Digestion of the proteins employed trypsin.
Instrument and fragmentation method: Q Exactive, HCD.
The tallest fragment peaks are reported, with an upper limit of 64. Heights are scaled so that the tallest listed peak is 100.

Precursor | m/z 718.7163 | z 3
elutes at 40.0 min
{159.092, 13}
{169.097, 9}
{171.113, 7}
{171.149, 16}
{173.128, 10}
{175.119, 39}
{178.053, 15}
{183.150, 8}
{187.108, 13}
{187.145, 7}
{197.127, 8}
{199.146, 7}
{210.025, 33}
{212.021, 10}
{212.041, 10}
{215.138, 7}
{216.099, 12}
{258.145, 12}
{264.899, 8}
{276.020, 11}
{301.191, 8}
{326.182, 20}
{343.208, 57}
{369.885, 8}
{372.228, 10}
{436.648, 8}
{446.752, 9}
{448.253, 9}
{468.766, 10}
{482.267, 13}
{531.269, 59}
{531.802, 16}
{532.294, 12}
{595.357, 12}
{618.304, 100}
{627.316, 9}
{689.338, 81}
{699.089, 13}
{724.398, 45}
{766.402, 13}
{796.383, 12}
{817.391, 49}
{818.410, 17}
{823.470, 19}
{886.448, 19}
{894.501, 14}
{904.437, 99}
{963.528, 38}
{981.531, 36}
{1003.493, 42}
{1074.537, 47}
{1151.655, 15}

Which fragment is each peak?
{"y(1)": 175.119, "y(3)": 343.208, "y(5)": 531.269, "y(6)": 618.304, "y(7)": 689.338, "y(8)": 817.391, "y(9)": 904.437, "y(10)": 1003.493, "y(11)": 1074.537, "b(5)": 482.267, "b(6)": 595.357, "b(7)": 724.398, "b(8)": 823.470, "b(9)": 894.501, "b(10)": 981.531, "b(12)": 1151.655, "y(3)-NH3": 326.182, "b(10)-H2O": 963.528, "b(11)-H2O^2": 531.802, "b(11)-NH3^2": 532.294, "internal PA": 169.097, "internal VA": 171.113, "internal SV": 187.108, "internal SQ": 216.099, "internal VAS": 258.145}

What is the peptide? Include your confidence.
KAQGPLEVASVAVSQASGMPAR
Estimated probability: 99%
Competing matches: none in contention

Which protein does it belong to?
Core histone macro-H2A (H2AW, B9EN25), residues 249 to 270.